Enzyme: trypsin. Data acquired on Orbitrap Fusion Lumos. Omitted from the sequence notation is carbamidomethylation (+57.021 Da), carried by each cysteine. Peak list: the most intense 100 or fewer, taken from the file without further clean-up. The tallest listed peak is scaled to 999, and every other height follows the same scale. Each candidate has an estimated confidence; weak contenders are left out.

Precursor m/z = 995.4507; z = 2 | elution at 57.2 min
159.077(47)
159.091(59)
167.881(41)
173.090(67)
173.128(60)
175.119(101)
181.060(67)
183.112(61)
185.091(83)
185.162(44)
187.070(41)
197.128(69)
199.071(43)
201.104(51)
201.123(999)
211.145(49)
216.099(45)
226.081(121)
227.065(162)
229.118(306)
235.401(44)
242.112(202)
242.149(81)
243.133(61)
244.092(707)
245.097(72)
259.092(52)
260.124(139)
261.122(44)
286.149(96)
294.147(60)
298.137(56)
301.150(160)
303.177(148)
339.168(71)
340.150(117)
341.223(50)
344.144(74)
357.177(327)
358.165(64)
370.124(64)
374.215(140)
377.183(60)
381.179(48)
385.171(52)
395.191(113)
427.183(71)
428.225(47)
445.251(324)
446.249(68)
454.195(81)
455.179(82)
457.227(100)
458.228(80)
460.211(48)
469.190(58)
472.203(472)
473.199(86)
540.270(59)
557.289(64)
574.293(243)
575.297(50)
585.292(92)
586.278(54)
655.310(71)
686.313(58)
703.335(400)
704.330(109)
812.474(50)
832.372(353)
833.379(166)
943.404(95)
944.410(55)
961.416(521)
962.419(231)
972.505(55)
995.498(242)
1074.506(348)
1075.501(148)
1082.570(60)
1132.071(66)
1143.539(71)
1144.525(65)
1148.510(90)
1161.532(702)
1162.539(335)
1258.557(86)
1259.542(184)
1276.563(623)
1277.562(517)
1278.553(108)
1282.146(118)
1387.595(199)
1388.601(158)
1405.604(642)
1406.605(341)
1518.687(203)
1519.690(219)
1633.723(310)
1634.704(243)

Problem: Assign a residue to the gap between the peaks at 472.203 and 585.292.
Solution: The residue mass of leucine or isoleucine (L/I) is 113.084, which matches the gap of 113.089.

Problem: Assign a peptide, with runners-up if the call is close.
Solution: DIQDLEDSLEEEEAARQ
Reliability: 99%

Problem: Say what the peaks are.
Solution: 303.177 y2 | 374.215 y3 | 445.251 y4 | 574.293 y5 | 703.335 y6 | 832.372 y7 | 961.416 y8 | 1074.506 y9 | 1161.532 y10 | 1276.563 y11 | 1405.604 y12 | 1518.687 y13 | 1633.723 y14 | 229.118 b2 | 357.177 b3 | 472.203 b4 | 585.292 b5 | 286.149 y2-NH3 | 428.225 y4-NH3 | 686.313 y6-NH3 | 943.404 y8-H2O | 1258.557 y11-H2O | 1259.542 y11-NH3 | 1387.595 y12-H2O | 339.168 b3-H2O | 340.150 b3-NH3 | 454.195 b4-H2O | 455.179 b4-NH3 | 201.123 a2 | 557.289 a5 | 216.099 int(QD-CO) | 242.149 int(IQ) | 243.133 int(LE) | 244.092 int(QD) | 259.092 int(EE) | 245.097 int(QD) 13C | 575.297 y5 13C | 833.379 y7 13C | 944.410 y8-H2O 13C | 962.419 y8 13C | 1075.501 y9 13C | 1162.539 y10 13C | 1277.562 y11 13C | 1388.601 y12-H2O 13C | 1406.605 y12 13C | 1519.690 y13 13C

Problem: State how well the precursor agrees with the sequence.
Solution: We calculate m/z 995.4478, so the error is +2.9 ppm.

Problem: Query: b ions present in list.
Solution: b2, b3, b4 and b5.